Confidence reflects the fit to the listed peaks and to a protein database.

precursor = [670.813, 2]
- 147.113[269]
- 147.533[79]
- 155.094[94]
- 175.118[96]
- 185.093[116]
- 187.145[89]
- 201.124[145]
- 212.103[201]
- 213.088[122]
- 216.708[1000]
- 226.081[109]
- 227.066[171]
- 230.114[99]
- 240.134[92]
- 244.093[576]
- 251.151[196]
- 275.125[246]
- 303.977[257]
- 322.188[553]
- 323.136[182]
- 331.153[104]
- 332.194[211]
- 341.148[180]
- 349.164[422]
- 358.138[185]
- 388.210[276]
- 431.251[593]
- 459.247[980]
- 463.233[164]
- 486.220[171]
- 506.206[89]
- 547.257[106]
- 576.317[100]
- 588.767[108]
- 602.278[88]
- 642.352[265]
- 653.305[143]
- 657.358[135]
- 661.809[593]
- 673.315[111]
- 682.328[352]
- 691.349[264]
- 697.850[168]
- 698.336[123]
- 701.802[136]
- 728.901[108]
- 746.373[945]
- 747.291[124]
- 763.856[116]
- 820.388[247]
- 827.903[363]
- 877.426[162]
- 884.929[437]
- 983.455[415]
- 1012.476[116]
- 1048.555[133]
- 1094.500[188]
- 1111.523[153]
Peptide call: QTQYEDLMGQK
Reliability: confident, 99%
Mods: none; Cleavages seen: 8 of 10; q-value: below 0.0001; Source protein: GRIP1 associated protein 1 (GRIPAP1, A0A3Q1N3E6); Residues: 415-425
Annotated peaks: y(1) at 147.113, y(3) at 332.194, y(4) at 463.233, y(5) at 576.317, y(6) at 691.349, y(7) at 820.388, y(8) at 983.455, y(9) at 1111.523, b(2) at 230.114, y(9)-H2O++ at 547.257, b(2)-H2O at 212.103, b(2)-NH3 at 213.088, b(3)-NH3 at 341.148, b(6)-H2O at 747.291, precursor-H2O++ at 661.809

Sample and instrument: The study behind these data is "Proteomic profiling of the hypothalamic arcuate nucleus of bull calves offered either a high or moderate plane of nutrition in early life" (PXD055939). organism=Bos taurus. Sample conditions: material: hypothalamic arcuate nucleus. Cleavage enzyme: trypsin. Spectra were acquired by HCD fragmentation; the instrument was Q Exactive HF.